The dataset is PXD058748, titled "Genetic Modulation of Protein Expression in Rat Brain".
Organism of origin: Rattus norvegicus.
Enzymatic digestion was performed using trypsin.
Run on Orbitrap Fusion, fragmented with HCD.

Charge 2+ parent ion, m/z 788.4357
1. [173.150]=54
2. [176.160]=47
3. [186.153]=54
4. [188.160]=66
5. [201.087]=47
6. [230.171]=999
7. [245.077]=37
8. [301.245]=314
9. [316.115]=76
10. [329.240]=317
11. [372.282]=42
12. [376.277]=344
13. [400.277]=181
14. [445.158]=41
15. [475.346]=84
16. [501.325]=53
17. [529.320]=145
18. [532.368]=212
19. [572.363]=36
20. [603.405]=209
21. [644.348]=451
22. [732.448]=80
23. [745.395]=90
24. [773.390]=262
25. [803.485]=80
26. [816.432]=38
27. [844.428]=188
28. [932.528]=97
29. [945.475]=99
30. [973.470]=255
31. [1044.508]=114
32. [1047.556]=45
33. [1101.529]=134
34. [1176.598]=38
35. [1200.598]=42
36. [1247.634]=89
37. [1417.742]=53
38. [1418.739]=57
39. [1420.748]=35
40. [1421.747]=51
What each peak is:
- 376.277: y1 +K(tmt)
- 475.346: y2 +V
- 532.368: y3 +G
- 603.405: y4 +A
- 732.448: y5 +E
- 803.485: y6 +A
- 932.528: y7 +E
- 1047.556: y8 +D
- 1176.598: y9 +E
- 1247.634: y10 +A
- 329.240: b1 +(tmt)-V
- 400.277: b2 +A
- 529.320: b3 +E
- 644.348: b4 +D
- 773.390: b5 +E
- 844.428: b6 +A
- 973.470: b7 +E
- 1044.508: b8 +A
- 1101.529: b9 +G
- 1200.598: b10 +V
- 301.245: a1
- 372.282: a2
- 501.325: a3
- 745.395: a5
- 816.432: a6
- 945.475: a7
- 201.087: internal AE
- 245.077: internal ED
- 316.115: internal AED
- 445.158: internal AEDE
- 230.171: tag ion
First choice: (tmt)-VAEDEAEAGVK(tmt)
Estimated confidence: 99%
Modifications: a TMT 6/10/11-plex tag on the N-terminus and a TMT 6/10/11-plex tag on K11; Theoretical neutral mass: 1574.8557 Da; Mass error: +0.7 ppm; Intensity explained: 92%; Bond coverage: 10 of 10; From protein: Amino acid transporter heavy chain SLC3A2 (Slc3a2, Q794F9); Precursor neutral mass: 1574.857 Da